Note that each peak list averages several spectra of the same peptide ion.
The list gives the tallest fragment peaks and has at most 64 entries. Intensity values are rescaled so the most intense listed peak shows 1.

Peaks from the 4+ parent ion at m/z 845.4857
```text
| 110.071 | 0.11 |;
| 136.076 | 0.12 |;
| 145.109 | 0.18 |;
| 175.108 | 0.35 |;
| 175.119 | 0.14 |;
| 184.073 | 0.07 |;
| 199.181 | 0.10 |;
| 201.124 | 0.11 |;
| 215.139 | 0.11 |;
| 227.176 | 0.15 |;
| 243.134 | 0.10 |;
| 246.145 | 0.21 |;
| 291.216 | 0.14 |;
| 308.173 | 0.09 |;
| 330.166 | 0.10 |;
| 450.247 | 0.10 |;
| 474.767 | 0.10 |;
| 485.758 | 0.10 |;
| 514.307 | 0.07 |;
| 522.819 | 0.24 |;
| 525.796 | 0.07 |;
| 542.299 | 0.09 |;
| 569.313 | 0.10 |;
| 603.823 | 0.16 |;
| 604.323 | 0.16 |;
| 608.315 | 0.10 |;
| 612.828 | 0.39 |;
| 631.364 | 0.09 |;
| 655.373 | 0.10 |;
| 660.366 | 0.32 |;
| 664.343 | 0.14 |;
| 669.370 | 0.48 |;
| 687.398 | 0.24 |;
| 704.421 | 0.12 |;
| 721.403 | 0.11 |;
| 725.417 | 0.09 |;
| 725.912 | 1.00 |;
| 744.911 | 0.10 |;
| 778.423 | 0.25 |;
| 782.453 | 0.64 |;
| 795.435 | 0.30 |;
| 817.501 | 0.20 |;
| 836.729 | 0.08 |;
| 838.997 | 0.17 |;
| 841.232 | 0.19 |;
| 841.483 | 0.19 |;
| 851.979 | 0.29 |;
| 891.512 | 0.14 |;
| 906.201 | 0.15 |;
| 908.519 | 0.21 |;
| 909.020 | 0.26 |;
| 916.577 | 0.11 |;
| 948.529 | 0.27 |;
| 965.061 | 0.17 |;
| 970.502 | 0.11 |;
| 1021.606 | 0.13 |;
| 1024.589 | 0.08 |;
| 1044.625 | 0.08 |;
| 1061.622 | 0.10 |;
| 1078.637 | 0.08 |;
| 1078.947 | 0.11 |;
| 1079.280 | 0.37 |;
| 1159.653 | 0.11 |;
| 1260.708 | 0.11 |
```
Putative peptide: [+144.1021]-YAAVDK[+144.1021]NSSILLILTDLTDQVIQK[+144.1021]ER
Reliability: 0.99
Lower-ranked matches: none in contention
PTMs: an iTRAQ 4-plex tag on the N-terminus, an iTRAQ 4-plex tag on K6 and an iTRAQ 4-plex tag on K24
Chemical formula: C142[13C]9H256N37[15N]3O46
Matched intensity: 70%
Order not shown by the fragments: V4-D5, K6-N7, Q23-E25
Peak annotations: 136.076 -> immonium Y; 145.109 -> whole tag; 175.119 -> y1; 199.181 -> IL-CO internal; 201.124 -> SI internal; 215.139 -> LT internal; 227.176 -> IL internal; 308.173 -> b1; 330.166 -> LTD internal; 450.247 -> b3; 514.307 -> y7-NH3++; 522.819 -> y7++; 525.796 -> b7++; 569.313 -> b8++; 603.823 -> b9-H2O++; 604.323 -> b9-H2O++ isotope; 612.828 -> b9++; 660.366 -> b10-H2O++; 664.343 -> b5; 669.370 -> b10++; 687.398 -> y10++; 704.421 -> y4; 725.912 -> b11++; 744.911 -> y11++; 782.453 -> b12++; 795.435 -> y12++; 817.501 -> y5; 838.997 -> b13++; 841.232 -> precursor-NH3++++; 841.483 -> precursor-NH3++++ isotope; 851.979 -> y13++; 908.519 -> y14++; 909.020 -> y14++ isotope; 916.577 -> y6; 965.061 -> y15++; 1021.606 -> y16++; 1024.589 -> y25+++; 1044.625 -> y7; 1159.653 -> y8; 1260.708 -> y9

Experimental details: Biological source: Plasmodium falciparum. How were the ions fragmented? By HCD.